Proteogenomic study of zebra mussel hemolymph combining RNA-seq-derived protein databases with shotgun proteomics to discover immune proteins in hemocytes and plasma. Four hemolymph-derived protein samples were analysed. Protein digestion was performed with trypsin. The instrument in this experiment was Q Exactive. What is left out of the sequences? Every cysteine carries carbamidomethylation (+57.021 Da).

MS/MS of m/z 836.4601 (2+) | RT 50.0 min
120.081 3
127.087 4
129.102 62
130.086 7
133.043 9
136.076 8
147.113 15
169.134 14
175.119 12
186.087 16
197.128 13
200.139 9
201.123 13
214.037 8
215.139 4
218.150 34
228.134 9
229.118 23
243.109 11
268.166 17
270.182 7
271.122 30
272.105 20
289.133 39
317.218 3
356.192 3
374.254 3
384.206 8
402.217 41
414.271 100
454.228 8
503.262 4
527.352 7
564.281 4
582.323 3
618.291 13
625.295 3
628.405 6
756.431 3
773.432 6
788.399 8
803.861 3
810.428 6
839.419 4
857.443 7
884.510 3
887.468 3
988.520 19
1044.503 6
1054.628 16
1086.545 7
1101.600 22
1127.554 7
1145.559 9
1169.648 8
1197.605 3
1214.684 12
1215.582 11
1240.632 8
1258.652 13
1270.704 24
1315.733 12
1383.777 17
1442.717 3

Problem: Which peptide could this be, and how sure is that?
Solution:
1. CKITDGLQQTIPVAK [0.99]

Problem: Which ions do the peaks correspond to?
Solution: 129.10: y1-H2O, 130.09: y1-NH3, 133.04: a1, 147.11: y1, 169.13: internal-PV-CO, 197.13: internal-PV, 200.14: y2-H2O, 201.12: y2-NH3, 215.14: internal-IT, 218.15: y2, 268.17: internal-PVA, 271.12: b2-H2O, 272.11: b2-NH3, 289.13: b2, 317.22: y3, 384.21: b3-H2O, 402.22: b3, 414.27: y4, 503.26: b4, 527.35: y5, 564.28: b10-H2O++, 618.29: b5, 628.41: y6, 756.43: y14++, 788.40: b7, 884.51: y8, 1044.50: b9, 1054.63: y10, 1127.55: b10-H2O, 1145.56: b10, 1169.65: y11, 1240.63: b11-H2O, 1258.65: b11, 1270.70: y12, 1383.78: y13

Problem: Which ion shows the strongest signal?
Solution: Peak m/z 414.271 -> y4: the last 4 residues (PVAK), charge 1+.

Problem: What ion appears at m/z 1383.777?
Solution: m/z 1383.777 is due to y13, that is, the last 13 residues (ITDGLQQTIPVAK), charge 1+.

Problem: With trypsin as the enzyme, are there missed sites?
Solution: Missed cleavage count: 1; located after K2.